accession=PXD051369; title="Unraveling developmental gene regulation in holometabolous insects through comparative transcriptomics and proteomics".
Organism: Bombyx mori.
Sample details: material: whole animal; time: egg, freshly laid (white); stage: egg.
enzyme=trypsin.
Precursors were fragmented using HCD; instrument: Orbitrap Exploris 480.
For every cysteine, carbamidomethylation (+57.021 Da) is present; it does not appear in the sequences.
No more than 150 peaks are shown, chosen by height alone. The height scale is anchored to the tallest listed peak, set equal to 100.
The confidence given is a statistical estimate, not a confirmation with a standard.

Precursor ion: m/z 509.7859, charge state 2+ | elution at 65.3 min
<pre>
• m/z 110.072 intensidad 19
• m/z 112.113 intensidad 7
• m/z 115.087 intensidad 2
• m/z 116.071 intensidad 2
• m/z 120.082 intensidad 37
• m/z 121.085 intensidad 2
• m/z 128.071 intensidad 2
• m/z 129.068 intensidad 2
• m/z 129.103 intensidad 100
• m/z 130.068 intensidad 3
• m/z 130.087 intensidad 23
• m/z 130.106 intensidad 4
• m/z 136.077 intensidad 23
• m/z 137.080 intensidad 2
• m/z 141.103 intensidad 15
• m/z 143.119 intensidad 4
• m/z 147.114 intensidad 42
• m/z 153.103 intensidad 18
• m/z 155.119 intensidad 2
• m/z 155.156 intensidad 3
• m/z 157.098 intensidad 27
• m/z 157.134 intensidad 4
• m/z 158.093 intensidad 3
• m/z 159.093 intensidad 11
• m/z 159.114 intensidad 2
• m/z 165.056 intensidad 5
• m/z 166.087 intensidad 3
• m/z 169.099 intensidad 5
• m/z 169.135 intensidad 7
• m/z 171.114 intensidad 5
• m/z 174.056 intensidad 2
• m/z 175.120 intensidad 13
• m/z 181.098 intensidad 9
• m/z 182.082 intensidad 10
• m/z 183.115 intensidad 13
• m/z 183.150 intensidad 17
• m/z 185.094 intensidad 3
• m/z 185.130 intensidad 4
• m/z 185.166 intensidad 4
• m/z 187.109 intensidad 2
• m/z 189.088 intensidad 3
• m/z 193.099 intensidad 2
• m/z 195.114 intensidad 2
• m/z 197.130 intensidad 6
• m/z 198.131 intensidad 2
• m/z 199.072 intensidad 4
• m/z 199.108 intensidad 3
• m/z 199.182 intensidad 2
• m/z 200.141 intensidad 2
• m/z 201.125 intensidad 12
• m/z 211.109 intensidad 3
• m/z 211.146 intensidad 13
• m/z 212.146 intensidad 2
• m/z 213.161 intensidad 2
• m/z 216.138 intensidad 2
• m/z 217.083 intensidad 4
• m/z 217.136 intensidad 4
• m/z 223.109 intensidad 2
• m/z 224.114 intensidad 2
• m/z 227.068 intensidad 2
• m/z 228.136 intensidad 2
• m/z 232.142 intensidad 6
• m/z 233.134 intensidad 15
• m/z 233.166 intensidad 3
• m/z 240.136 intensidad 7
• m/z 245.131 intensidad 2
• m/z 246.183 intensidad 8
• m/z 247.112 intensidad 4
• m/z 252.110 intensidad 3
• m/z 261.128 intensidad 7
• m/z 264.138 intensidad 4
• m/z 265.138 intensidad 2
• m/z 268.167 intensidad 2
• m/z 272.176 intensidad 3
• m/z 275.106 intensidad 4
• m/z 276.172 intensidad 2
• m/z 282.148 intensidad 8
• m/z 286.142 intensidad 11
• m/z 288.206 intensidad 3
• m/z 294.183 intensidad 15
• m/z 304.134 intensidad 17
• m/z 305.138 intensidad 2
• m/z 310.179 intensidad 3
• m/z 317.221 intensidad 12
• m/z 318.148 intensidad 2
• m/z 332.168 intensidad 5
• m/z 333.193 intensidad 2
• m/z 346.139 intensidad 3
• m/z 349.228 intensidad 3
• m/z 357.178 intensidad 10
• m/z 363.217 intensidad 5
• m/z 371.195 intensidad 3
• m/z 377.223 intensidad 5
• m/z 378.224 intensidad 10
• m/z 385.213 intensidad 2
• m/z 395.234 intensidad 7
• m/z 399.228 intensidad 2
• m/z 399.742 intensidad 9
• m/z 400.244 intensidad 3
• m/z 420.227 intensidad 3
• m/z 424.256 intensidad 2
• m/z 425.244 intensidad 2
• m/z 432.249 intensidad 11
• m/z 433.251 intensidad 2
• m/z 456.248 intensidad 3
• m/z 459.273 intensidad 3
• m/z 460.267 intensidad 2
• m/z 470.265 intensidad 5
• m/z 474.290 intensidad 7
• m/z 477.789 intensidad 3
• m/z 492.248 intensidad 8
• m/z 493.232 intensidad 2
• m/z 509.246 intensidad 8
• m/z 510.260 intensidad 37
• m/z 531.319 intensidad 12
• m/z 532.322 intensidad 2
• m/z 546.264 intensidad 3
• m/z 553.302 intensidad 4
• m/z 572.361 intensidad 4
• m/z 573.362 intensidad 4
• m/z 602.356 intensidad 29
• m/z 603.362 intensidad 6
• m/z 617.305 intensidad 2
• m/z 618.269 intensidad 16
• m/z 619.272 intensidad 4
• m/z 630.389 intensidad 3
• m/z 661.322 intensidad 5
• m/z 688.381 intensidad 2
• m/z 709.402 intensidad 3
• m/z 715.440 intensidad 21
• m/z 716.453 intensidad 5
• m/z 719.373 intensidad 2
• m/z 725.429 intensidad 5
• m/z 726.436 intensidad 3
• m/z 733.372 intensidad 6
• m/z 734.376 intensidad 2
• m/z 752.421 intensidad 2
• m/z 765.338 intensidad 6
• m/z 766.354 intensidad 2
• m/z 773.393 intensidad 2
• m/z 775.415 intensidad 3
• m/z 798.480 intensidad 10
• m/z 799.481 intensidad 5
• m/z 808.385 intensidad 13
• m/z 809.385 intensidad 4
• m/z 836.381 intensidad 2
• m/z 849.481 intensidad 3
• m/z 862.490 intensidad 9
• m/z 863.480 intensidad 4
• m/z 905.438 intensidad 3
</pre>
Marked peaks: 147.114 y(1) +K | 246.183 y(2) +V | 317.221 y(3) +A | 432.249 y(4) +D | 531.319 y(5) +V | 602.356 y(6) +A | 715.440 y(7) +L | 157.098 b(2) +GV | 304.134 b(3) +M(ox) | 773.393 b(8) | 130.087 y(1)-NH3 | 798.480 y(8)-CH4SO | 240.136 b(3)-CH4SO | 424.256 b(5)-CH4SO | 129.103 a(2) | 477.789 parent-CH4SO++ | 286.142 int(AVD) | 332.168 int(M(ox)LA) | 357.178 int(AVDA) | 385.213 int(VDAV) | 399.228 int(LAVD) | 130.106 a(2) 13C | 305.138 b(3) 13C | 433.251 y(4) 13C | 532.322 y(5) 13C | 603.362 y(6) 13C | 799.481 y(8)-CH4SO 13C
Best match: GVM(ox)LAVDAVK - very strong, 99%
Calculated mass: 1017.5529 Da
Precursor mass error: +4.3 ppm
Backbone bonds with an ion: 8 of 9
Protein match: Heat shock protein 60 (101741707, A0A8R2AFV9)
Location: 141-150
Precursor neutral mass: 1017.557 Da